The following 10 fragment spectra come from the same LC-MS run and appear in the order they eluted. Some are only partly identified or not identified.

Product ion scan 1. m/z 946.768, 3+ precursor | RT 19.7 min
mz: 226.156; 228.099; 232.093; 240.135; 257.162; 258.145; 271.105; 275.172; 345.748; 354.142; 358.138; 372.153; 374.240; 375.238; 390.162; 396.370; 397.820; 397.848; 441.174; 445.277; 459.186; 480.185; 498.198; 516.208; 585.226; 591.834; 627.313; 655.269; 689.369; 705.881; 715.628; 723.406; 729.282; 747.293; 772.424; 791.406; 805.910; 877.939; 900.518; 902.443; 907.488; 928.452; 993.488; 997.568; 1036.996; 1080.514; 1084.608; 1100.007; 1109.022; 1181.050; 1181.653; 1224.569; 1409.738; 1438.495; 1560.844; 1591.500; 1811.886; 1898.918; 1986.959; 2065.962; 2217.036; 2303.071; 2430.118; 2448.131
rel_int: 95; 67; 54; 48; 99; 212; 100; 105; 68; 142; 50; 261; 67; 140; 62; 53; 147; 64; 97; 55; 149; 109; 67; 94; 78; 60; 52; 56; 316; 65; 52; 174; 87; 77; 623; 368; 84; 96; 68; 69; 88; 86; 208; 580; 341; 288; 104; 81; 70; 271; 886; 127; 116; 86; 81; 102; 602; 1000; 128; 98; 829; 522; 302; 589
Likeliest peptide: none found

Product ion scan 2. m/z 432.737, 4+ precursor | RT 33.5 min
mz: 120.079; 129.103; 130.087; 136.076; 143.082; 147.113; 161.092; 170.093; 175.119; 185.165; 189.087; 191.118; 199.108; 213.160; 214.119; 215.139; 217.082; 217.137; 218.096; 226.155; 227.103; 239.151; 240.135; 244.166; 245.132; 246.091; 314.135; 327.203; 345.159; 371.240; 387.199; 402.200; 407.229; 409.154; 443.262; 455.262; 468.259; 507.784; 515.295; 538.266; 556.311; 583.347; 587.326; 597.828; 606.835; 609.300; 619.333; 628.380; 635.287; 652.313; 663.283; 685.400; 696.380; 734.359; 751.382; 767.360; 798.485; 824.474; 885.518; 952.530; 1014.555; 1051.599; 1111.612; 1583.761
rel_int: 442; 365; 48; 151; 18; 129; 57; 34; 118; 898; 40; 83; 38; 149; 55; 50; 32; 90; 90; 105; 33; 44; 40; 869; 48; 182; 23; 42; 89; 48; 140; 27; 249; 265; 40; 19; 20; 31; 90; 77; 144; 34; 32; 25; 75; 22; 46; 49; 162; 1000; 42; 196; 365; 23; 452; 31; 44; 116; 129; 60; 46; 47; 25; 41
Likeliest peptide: TSEIMLVQKPSHLSR isolated at M+2, probability 50%; alternatively TSEIMLVQ[+0.9840]KPSHLSR isolated at M+1, probability 5%; alternatively something unlisted, probability 45%
The 1 Da shift has two readings: isotope or deamidation.
Labelled peaks under the best match:
- a2, 161.092
- y1, 175.119
- b2, 189.087
- y8-NH3²⁺, 468.259
- y6, 696.380
- y7, 824.474
- y8, 952.530
- y9, 1051.599

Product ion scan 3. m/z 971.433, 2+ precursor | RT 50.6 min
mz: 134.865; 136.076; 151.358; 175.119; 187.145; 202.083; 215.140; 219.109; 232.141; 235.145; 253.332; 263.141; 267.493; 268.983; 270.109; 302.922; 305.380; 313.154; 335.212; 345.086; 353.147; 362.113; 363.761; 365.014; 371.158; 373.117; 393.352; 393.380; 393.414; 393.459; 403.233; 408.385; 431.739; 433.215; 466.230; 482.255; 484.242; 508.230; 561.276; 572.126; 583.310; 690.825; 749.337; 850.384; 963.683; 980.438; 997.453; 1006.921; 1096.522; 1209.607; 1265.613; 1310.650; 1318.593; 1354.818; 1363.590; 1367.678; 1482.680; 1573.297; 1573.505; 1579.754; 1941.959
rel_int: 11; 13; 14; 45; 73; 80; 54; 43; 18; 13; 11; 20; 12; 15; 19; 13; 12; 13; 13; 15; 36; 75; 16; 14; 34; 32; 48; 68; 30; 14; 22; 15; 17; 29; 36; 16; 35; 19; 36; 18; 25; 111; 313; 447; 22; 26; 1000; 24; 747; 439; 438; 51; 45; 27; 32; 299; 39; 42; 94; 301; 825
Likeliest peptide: SNC[+57.0215]PDGTLIFAGM[+15.9949]QNSGR isolated at M+1, probability 99%
Matched intensity: 35%
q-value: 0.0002
From protein: Biotin--(Acetyl-CoA-carboxylase) ligase (FUT82_04140, A0A0B7GR48)
Labelled peaks:
- y1, 175.119
- b2, 202.083
- y2, 232.141
- int. PDG, 270.109
- b3-NH3, 345.086
- b3, 362.113
- int. PDGT, 371.158
- int. C[+57.0215]PD, 373.117
- y4, 433.215
- int. PDGTL, 484.242
- y5, 561.276
- y10, 1096.522
- y11, 1209.607
- y12, 1310.650
- y13, 1367.678
- y15, 1579.754

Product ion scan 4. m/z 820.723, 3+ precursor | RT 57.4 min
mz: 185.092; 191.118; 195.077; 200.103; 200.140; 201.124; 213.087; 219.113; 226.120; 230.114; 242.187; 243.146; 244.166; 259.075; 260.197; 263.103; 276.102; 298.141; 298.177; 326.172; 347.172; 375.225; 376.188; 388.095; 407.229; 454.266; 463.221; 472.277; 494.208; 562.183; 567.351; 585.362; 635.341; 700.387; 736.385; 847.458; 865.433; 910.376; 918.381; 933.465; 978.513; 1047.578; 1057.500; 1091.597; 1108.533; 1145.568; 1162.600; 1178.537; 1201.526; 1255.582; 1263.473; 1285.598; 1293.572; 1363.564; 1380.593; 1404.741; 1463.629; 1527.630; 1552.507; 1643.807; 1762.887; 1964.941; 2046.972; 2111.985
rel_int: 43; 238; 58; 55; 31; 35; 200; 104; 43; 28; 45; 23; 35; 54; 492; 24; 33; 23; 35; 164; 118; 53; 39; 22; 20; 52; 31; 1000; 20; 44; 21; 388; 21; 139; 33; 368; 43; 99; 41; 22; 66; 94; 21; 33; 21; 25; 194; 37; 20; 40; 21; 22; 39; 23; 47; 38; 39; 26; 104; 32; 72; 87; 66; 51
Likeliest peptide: FAQM[+15.9949]SDTQENKDSIFDIPDIK isolated at M+2, probability 99%
Matched intensity: 77%
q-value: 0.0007
From protein: Lipoprotein (FUT82_06000, A0A0B7GR82)
Labelled peaks:
- int. PD-CO, 185.092
- a2, 191.118
- int. AQ, 200.103
- int. SI, 201.124
- int. PD, 213.087
- b2, 219.113
- int. TQ, 230.114
- y2-H2O, 242.187
- int. NK, 243.146
- y2, 260.197
- int. FD, 263.103
- int. QM[+15.9949], 276.102
- int. DIP, 326.172
- b3, 347.172
- y3, 375.225
- int. IFD, 376.188
- y4-H2O, 454.266
- int. DSIF, 463.221
- y4, 472.277
- b4, 494.208
- y5-H2O, 567.351
- y5, 585.362
- y6, 700.387
- y7, 847.458
- y9, 1047.578
- y10-NH3, 1145.568
- y10, 1162.600
- y12, 1404.741
- y15, 1762.887
- y17, 1964.941
- y18, 2111.985

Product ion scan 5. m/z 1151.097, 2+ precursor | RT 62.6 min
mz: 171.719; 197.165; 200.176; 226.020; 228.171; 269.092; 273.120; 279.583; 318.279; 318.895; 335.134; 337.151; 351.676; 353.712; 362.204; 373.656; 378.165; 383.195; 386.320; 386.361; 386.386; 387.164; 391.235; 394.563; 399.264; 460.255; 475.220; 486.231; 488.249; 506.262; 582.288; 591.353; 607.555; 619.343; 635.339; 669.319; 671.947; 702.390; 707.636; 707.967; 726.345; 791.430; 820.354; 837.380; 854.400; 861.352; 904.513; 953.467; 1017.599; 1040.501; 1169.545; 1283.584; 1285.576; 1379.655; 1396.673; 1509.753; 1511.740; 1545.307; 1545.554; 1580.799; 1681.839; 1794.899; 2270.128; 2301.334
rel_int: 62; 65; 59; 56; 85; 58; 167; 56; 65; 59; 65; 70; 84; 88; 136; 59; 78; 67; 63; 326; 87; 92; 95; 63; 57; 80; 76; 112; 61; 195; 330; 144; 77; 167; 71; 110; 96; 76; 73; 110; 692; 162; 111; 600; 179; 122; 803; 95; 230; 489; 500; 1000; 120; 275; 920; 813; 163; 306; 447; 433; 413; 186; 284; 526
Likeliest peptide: KVYDLTALLNESVQGSGYNTK isolated at M+1, probability 99%
Matched intensity: 68%
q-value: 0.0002
From protein: F420-0--gamma-glutamyl ligase (FUT82_04200, A0A0B7GWU1)
Labelled peaks:
- a2, 200.176
- b2, 228.171
- int. QGS, 273.120
- int. GYN, 335.134
- y3, 362.204
- int. VYD, 378.165
- b3, 391.235
- b4-H2O, 488.249
- b4, 506.262
- y5, 582.288
- a5, 591.353
- b5, 619.343
- y6, 669.319
- b6-H2O, 702.390
- y7, 726.345
- b7, 791.430
- y8-NH3, 837.380
- y8, 854.400
- b8, 904.513
- y9, 953.467
- b9, 1017.599
- y10, 1040.501
- y11, 1169.545
- y12, 1283.584
- y13-NH3, 1379.655
- y13, 1396.673
- y14, 1509.753
- y15, 1580.799
- y16, 1681.839

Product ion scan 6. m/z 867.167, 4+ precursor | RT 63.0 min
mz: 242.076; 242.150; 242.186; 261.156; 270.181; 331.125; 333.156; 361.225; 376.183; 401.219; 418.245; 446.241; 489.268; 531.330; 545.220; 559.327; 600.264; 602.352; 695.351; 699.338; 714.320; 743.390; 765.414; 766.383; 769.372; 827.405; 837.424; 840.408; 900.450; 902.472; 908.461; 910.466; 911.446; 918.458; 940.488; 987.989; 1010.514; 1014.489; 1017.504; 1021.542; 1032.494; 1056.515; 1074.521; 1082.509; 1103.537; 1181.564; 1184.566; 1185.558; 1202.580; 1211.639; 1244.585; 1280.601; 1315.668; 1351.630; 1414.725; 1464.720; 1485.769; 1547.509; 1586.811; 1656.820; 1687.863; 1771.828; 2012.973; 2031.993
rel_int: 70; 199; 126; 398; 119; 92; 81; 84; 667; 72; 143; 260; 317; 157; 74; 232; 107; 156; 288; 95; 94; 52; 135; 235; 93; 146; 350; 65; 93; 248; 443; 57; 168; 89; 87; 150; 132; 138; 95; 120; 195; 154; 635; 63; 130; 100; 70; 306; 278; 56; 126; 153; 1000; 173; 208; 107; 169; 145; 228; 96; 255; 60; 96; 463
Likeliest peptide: IGAFGLTEENAGSDAGGTETTAVLQGDHYILN[+0.9840]GGK isolated at M+1, probability 90%
Matched intensity: 66%
From protein: Cyclohex-1-ene-1-carbonyl-CoA dehydrogenase (FUT82_13575, A0A0B7GZ80)
Labelled peaks:
- b3, 242.150
- y3, 261.156
- int. AGSD, 331.125
- int. GAFG, 333.156
- y4, 376.183
- a5, 418.245
- b5, 446.241
- y5, 489.268
- a6, 531.330
- b6, 559.327
- y6, 602.352
- y14²⁺, 743.390
- y7, 765.414
- b9-H2O, 900.450
- y8, 902.472
- b9, 918.458
- y19²⁺, 987.989
- b10-H2O, 1014.489
- y9, 1017.504
- b10, 1032.494
- y10-H2O, 1056.515
- y10, 1074.521
- b11, 1103.537
- y24²⁺, 1181.564
- y11-H2O, 1184.566
- y11-NH3, 1185.558
- y11, 1202.580
- y12, 1315.668
- y13, 1414.725
- y14, 1485.769
- y15, 1586.811
- y16, 1687.863
- y20, 2031.993

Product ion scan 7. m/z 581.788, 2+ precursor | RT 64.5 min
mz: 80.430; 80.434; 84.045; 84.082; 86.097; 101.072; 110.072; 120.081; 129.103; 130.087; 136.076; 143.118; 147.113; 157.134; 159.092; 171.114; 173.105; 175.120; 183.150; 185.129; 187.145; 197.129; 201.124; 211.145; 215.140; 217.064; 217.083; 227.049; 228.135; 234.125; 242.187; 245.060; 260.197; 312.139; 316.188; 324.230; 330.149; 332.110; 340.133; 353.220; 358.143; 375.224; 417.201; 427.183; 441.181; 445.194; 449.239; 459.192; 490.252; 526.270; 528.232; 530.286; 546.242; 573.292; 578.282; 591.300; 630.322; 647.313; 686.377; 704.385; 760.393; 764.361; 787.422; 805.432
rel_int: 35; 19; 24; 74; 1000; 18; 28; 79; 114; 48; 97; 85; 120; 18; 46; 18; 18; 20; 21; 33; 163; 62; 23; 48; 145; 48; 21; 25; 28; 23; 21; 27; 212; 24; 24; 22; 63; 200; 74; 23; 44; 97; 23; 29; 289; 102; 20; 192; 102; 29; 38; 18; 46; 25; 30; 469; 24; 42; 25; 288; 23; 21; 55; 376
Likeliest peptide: C[+39.9949]TITLTDDLK, probability 70%; alternatively something unlisted, probability 30%
Labelled peaks:
- immonium K-NH3, 84.082
- immonium L/I, 86.097
- y1-H2O, 129.103
- y1-NH3, 130.087
- y1, 147.113
- int. TI-CO, 187.145
- int. TI-H2O, 197.129
- int. TI, 215.140
- a2, 217.064
- int. TD, 217.083
- b2-H2O, 227.049
- y2-H2O, 242.187
- b2, 245.060
- y2, 260.197
- int. TIT, 316.188
- a3, 330.149
- int. TDD, 332.110
- b3-H2O, 340.133
- b3, 358.143
- y3, 375.224
- b4-H2O, 441.181
- int. LTDD, 445.194
- b4, 459.192
- y4, 490.252
- y5-H2O, 573.292
- y5, 591.300
- y6-H2O, 686.377
- y6, 704.385
- y7-H2O, 787.422
- y7, 805.432

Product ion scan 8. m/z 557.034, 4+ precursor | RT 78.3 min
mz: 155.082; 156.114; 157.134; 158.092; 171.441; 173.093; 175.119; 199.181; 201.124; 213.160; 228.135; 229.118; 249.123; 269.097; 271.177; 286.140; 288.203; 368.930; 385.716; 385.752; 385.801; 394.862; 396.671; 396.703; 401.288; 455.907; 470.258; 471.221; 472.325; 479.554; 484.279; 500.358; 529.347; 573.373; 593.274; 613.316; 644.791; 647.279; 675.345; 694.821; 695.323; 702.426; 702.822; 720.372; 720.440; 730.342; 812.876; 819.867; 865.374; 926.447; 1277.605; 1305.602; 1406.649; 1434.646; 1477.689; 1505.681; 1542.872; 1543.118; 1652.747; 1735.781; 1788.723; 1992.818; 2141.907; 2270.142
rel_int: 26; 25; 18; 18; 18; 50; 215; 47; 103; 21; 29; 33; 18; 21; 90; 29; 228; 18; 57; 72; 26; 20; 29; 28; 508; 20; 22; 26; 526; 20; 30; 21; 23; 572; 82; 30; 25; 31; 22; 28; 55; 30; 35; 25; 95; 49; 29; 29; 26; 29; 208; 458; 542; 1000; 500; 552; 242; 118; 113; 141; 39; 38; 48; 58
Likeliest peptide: LNQDLVVSPTAEEAFTALLR and a calcium ion in place of two protons (+37.947 Da), position not fixed by the fragments, probability 90%
From protein: Proline--tRNA ligase (proS, A0A0B7H3D2)
Labelled peaks:
- int. TA-H2O, 155.082
- y1-NH3, 158.092
- int. TA, 173.093
- y1, 175.119
- int. DL-CO, 201.124
- int. LV, 213.160
- b2, 228.135
- int. DL, 229.118
- int. FT, 249.123
- y2-NH3, 271.177
- int. SPT, 286.140
- y2, 288.203
- y3, 401.288
- b4, 471.221
- y4, 472.325
- y5, 573.373
- y6-H2O, 702.426
- y6, 720.440
- a12, 1277.605
- b12, 1305.602
- a13, 1406.649
- b13, 1434.646
- a14, 1477.689
- b14, 1505.681
- b15, 1652.747
- b16-H2O, 1735.781

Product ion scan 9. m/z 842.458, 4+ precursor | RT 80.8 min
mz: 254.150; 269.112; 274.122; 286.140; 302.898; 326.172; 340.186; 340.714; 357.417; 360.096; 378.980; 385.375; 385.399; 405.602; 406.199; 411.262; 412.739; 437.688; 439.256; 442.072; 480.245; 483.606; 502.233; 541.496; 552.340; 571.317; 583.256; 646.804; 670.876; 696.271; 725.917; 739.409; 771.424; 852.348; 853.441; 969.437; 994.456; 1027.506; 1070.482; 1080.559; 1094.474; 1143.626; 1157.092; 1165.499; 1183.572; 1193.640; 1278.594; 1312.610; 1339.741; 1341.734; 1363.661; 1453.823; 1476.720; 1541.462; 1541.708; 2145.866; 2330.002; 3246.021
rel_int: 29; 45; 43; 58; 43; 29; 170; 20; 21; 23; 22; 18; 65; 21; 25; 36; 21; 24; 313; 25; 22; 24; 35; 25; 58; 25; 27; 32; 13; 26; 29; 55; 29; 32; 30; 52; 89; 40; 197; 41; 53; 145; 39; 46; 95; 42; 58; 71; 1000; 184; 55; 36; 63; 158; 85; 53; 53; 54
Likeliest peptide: VVSGENASLDIANALPLEVIPVGFTVHNVELK plus a sodium ion in place of a proton (+21.982 Da), site not determined, probability 40%; alternatively something unlisted, probability 60%
Labelled peaks:
- int. PVG, 254.150
- int. PLE, 340.186
- int. PLEV, 439.256
- int. PLEVI, 552.340
- y6, 739.409
- b10, 994.456
- y10, 1143.626
- y12, 1339.741
- b14, 1363.661
- b15, 1476.720

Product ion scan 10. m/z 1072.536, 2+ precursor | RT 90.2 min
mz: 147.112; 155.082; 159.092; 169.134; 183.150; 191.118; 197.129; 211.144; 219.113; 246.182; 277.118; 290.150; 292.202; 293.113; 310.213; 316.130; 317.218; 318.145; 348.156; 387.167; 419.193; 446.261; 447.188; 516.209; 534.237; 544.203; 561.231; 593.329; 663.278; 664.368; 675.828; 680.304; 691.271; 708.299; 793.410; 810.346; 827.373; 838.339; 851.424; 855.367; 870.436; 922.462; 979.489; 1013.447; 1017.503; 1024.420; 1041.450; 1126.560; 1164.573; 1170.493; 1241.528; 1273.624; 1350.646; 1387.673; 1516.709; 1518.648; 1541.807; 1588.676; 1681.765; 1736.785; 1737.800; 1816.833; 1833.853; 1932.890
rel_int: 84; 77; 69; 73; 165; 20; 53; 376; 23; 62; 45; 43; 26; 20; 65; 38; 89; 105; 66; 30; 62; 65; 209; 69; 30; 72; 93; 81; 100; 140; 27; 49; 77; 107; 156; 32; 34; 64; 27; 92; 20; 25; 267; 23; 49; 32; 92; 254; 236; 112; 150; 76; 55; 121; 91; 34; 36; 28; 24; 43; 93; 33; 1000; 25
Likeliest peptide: NRIWGENQKVTADSENPGK isolated at M+1, probability 30%; alternatively something unlisted, probability 70%
Labelled peaks:
- y1, 147.112
- immonium W, 159.092
- b7, 870.436
- y10, 1017.503
- b9, 1126.560
- y12, 1273.624
- y13, 1387.673
- y14, 1516.709

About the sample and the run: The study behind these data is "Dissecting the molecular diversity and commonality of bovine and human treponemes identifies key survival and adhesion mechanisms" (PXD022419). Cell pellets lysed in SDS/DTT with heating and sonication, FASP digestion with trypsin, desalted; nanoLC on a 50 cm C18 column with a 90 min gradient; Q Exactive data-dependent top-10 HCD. Recorded for this sample: organism: Treponema phagedenis; material: cell pellet. Proteins were subjected to digestion with trypsin. For these measurements the instrument was Q Exactive.